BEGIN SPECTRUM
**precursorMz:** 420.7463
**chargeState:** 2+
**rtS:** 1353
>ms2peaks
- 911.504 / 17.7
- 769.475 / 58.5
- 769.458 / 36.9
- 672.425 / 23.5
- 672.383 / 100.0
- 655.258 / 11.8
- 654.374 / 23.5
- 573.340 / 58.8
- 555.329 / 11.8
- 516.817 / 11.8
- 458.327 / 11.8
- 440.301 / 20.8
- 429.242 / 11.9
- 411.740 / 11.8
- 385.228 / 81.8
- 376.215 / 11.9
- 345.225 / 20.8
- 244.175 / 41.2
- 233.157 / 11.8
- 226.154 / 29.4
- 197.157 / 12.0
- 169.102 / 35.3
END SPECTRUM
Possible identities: {"APVDLTPK": "99%"}
Elemental formula: C38H65N9O12 | Theoretical neutral mass: 839.4753 Da | Error: +3.3 ppm | Intensity explained: 73% | Bond coverage: 6 of 7 | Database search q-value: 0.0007 | Observed mass: 839.478 Da | Residues the ladder does not order: P7-K8
Annotation: 672.383 -> y6, 385.228 -> y7(2+), 573.340 -> y5, 244.175 -> y2, 769.458 -> y7, 169.102 -> b2, 654.374 -> y6-18, 345.225 -> y3, 440.301 -> y4-18, 376.215 -> y7-18(2+), 429.242 -> internal VDLT, 411.740 -> precursor-18(2+), 458.327 -> y4, 555.329 -> y5-18

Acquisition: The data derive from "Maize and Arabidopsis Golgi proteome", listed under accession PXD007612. The study covers Arabidopsis thaliana and Zea mays. Sucrose-gradient flotation centrifugation of membranes, optional free-flow electrophoresis fractionation, acetone precipitation, overnight trypsin digestion; nanoLC on C18 ChromXP trap and analytical columns (120 min) coupled to a TripleTOF 5600 plus. The enzyme used for digestion was trypsin. Tandem mass spectra were obtained on TripleTOF 5600.